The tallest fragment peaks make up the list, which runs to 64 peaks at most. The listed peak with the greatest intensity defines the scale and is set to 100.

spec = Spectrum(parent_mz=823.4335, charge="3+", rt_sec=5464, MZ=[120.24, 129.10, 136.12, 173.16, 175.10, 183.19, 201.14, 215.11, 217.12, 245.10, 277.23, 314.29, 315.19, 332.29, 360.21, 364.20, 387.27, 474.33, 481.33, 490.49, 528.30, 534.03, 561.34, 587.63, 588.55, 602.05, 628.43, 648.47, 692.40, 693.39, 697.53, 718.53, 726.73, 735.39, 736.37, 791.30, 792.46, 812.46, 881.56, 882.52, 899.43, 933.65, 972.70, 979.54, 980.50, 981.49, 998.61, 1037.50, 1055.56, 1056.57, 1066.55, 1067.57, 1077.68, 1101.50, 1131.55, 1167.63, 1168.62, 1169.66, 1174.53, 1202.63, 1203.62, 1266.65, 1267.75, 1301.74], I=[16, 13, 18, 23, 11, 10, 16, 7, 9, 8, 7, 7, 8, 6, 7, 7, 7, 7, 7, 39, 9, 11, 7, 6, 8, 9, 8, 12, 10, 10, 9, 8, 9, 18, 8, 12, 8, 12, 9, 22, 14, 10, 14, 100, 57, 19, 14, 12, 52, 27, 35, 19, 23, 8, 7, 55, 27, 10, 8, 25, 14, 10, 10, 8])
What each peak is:
175.10,y1 +R
387.27,y3 +VL
474.33,y4 +S
561.34,y5 +S
648.47,y6 +S
735.39,y7 +S
882.52,y8 +F
979.54,y9 +P
490.49,y9(2+)
1066.55,y10 +S
534.03,y10(2+)
1167.63,y11 +T
1266.65,y12 +V
364.20,b3 +LLH
697.53,b6 +SFV
812.46,b7 +D
899.43,b8 +S
1055.56,b10 +VG
528.30,b10(2+)
1202.63,b11 +F
602.05,b11(2+)
1301.74,b12 +V
718.53,y7-NH3
881.56,b8-H2O
1037.50,b10-H2O
120.24,immonium F
736.37,y7 13C
980.50,y9 13C
1056.57,b10 13C
1067.57,y10 13C
1168.62,y11 13C
1203.62,b11 13C
1267.75,y12 13C
Leading candidate: LLHSFVDSVGFVTSPFSSSSVLR, probability 99%
PTMs: none; Elemental formula: C113H174N28O34; Monoisotopic mass: 2467.2747 Da; Intensity explained: 67%; Bonds covered: 16 of 22; Organism: Mus musculus; Observed mass: 2467.279 Da

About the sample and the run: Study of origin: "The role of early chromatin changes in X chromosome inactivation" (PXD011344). The sample is from Mus musculus. Protease used: trypsin. Tandem mass spectra were obtained on Orbitrap Fusion by means of HCD fragmentation. Fragment m/z values are accurate only to about 0.5.